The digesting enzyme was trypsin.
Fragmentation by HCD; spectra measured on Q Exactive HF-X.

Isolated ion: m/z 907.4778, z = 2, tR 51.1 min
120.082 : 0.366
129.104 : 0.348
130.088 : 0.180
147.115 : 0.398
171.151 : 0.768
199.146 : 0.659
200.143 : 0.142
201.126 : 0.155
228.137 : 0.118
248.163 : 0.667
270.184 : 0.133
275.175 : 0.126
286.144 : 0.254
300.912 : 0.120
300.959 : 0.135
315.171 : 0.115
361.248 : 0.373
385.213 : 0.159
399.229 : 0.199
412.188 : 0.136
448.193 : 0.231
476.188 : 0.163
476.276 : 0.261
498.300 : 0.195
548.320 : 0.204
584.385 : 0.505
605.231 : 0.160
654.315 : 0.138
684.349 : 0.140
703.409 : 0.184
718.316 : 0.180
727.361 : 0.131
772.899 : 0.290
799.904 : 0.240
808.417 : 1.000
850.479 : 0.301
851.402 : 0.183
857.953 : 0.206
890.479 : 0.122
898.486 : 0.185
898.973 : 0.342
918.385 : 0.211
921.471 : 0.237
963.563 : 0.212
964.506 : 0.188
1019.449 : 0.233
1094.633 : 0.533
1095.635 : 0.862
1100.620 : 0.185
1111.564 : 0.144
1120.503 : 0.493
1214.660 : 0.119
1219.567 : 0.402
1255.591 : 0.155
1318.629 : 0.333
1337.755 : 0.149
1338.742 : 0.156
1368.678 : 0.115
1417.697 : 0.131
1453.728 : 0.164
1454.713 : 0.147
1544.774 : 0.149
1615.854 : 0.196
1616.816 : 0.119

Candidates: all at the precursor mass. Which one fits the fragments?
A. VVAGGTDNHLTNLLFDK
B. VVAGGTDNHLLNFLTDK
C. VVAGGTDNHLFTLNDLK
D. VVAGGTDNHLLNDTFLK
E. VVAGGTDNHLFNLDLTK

E

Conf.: highly likely
Peak identities:
147.115 y_1
248.163 y_2
361.248 y_3
476.276 y_4
703.409 y_6
850.479 y_7
963.563 y_8
1100.620 y_9
1214.660 y_10
1544.774 y_14
772.899 y_14^2+
808.417 y_15^2+
857.953 y_16^2+
199.146 b_2
270.184 b_3
851.402 b_9
1111.564 b_11
1453.728 b_14
727.361 b_14^2+
129.104 y_1-H2O
130.088 y_1-NH3
799.904 y_15-NH3^2+
171.151 a_2
898.486 precursor-H2O^2+
898.973 precursor-NH3^2+
200.143 internal-NL-CO
228.137 internal-NL
120.082 imm(F)